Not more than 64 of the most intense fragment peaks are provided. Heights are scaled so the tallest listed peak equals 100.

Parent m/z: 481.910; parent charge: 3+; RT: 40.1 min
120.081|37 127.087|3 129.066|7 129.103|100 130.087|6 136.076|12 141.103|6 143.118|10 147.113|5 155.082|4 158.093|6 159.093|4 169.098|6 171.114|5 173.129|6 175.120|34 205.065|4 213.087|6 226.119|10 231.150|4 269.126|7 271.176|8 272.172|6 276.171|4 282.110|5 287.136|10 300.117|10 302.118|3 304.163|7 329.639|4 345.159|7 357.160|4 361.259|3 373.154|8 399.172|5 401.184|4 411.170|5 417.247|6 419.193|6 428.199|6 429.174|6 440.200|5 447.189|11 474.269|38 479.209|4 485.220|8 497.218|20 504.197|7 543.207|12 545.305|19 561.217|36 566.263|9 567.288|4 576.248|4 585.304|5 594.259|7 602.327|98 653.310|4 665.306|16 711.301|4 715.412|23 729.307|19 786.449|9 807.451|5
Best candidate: M(ox)GPAMGPALGAGIER
Match confidence: firm, 98%
PTMs: oxidation on M1
Theoretical neutral mass: 1442.7010 Da
Matched intensity: 59%
Bond coverage: 13 of 14
Source protein: Heterogeneous nuclear ribonucleoprotein M (HNRNPM, P52272)
Position in protein: 592-606
Taxon: Homo sapiens
Neutral mass: 1442.708 Da
Order taken from the database: M1-G2
Fragment annotation:
* 127.09 = internal GP-CO
* 129.07 = internal GA
* 141.10 = internal PA-CO
* 143.12 = internal LG-CO
* 155.08 = internal GP
* 158.09 = y1-NH3
* 169.10 = internal PA
* 171.11 = internal LG
* 175.12 = y1
* 205.07 = b2
* 226.12 = internal GPA
* 287.14 = y2-NH3
* 302.12 = b3
* 304.16 = y2
* 345.16 = a4
* 357.16 = internal GPAM
* 373.15 = b4
* 417.25 = y3
* 440.20 = b5-CH4SO
* 474.27 = y4
* 497.22 = b6-CH4SO
* 504.20 = b5
* 543.21 = b6-H2O
* 545.31 = y5
* 561.22 = b6
* 585.30 = y6-NH3
* 602.33 = y6
* 665.31 = b8-CH4SO
* 711.30 = b8-H2O
* 715.41 = y7
* 729.31 = b8
* 786.45 = y8

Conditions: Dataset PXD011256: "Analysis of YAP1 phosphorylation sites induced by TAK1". The sample was taken from Homo sapiens. The study maps YAP residues phosphorylated by the kinase TAK1. Flag-tagged YAP was immunoprecipitated from HEK293T cells co-transfected with HA-tagged wild-type TAK1 or a kinase-dead TAK1 mutant, and its phosphorylation sites were compared by LC-MS/MS. Peptides were generated by digestion with trypsin. Mass spectrometer LTQ Orbitrap Elite, fragmentation HCD.